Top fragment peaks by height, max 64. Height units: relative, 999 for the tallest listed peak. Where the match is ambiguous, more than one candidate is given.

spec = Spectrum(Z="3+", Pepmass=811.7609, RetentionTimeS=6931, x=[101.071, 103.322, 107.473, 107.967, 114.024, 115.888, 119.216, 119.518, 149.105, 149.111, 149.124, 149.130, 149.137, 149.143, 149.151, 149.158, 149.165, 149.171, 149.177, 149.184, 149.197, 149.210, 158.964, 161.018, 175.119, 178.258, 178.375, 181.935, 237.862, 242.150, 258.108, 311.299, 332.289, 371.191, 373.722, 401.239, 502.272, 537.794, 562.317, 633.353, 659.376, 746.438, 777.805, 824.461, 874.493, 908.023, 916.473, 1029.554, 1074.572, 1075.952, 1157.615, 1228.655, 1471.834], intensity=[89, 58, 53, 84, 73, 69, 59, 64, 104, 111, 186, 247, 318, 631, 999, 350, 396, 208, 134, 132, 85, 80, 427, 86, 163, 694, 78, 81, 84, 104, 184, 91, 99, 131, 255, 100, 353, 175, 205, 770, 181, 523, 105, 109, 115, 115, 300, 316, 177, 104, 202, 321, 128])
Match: [+304.2071]-EQALQEAMAQLEQLELER
ID confidence: almost certain, 99%
Runners-up: n/a
Precursor mass error: +2.7 ppm
Backbone bonds with an ion: 11 of 17
Taxon: Mus musculus
Order taken from the database: E1-Q2, E6-A7, E12-Q13, L14-E17
Interpreted peaks: 101.071 = imm Q; 175.119 = y1; 371.191 = LQE internal; 562.317 = b2; 633.353 = b3; 659.376 = y5; 746.438 = b4; 874.493 = b5; 916.473 = y7; 1029.554 = y8; 1074.572 = b7; 1157.615 = y9; 1228.655 = y10

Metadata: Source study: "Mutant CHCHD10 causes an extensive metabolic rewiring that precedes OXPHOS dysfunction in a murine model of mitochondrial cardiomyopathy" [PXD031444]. Taxon: Mus musculus. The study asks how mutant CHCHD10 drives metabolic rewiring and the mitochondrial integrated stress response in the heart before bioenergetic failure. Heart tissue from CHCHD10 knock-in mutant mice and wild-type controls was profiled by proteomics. The digestion used trypsin. Spectra from Orbitrap Fusion Lumos, fragmentation method HCD.